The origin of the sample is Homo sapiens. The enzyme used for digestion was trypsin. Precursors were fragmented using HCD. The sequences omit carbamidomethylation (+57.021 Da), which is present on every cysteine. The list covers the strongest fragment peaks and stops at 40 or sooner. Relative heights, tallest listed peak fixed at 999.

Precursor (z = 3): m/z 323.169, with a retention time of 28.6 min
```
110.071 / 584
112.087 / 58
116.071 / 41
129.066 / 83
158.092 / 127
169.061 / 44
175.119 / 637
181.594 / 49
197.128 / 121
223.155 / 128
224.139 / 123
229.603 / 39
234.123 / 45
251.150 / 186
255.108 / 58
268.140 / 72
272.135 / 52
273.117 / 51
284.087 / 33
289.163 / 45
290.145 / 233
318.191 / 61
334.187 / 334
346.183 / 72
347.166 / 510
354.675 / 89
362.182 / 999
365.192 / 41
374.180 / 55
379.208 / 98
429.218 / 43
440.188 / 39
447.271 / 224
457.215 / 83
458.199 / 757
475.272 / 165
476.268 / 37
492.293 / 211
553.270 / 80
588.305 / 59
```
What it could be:
1. ELHIQGN(deam)R	95%
Modifications: deamidation on N7
Molecular formula: C40H66N14O14
Explained intensity: 76%
Backbone bonds with an ion: 4 of 7
Organism: Homo sapiens
Observed mass: 966.485 Da
Annotated peaks: y1 175.12; y2 290.15; y3 347.17; y5 588.31; y1-NH3 158.09; y2-H2O 272.14; y2-NH3 273.12; y4-H2O 457.22; y4-NH3 458.20; y4-NH3++ 229.60; y6-NH3++ 354.68; b3-H2O 362.18; b3-H2O++ 181.59; b4-H2O 475.27; int(LH-CO) 223.16; int(LH) 251.15; int(HIQ) 379.21; int(LHIQ) 492.29; immonium H 110.07; immonium R-NH3 112.09